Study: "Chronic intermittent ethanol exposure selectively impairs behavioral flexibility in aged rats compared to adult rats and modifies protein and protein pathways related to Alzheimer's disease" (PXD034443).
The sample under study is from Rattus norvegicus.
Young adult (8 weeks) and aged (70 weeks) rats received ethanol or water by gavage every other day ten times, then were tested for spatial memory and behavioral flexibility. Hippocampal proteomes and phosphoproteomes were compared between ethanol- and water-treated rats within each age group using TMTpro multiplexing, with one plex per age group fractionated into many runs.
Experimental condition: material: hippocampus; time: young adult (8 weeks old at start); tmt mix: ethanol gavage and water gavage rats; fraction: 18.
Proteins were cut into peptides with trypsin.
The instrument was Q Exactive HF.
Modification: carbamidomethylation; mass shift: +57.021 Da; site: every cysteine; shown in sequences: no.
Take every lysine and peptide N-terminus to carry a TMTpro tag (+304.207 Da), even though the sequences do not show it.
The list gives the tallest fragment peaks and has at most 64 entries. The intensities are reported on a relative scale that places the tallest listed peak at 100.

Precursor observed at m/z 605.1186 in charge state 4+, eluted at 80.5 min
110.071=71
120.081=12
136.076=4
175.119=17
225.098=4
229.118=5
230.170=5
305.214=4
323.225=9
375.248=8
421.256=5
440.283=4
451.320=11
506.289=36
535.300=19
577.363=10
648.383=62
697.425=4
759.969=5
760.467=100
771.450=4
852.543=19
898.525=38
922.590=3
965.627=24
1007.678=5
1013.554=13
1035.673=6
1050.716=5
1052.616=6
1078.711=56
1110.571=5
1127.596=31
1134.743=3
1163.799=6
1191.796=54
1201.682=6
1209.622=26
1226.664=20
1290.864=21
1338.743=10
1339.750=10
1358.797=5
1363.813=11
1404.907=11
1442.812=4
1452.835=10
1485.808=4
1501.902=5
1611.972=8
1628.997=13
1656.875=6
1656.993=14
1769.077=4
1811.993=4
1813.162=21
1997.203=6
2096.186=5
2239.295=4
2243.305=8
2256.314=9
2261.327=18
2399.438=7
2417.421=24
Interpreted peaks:
y1: 175.119
y3: 421.256
y4: 535.300
y5: 648.383
y7: 898.525
y8: 1013.554
y9: 1127.596
y10: 1226.664
y11: 1339.750
y12: 1452.835
b2: 852.543
b3: 965.627
b4: 1078.711
b5: 1191.796
b6: 1290.864
b7: 1404.907
b8²⁺: 760.467
b9: 1656.993
b12: 1997.203
y9-NH3: 1110.571
a4: 1050.716
a5: 1163.799
a9: 1628.997
internal DI: 229.118
Imm-H: 110.071
Imm-F: 120.081
tag ion: 305.214
Top candidate: KDILLVNDHLLNFVR
Probability: 99%
Molecular formula: C99[13C]14H187N25[15N]4O28
Theoretical neutral mass: 2416.4451 Da
Precursor error: +0.1 ppm
Backbone bonds with an ion: 12 of 14
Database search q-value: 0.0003
Neutral mass: 2416.445 Da
Residues whose order the peaks leave open: K1-D2, F13-V14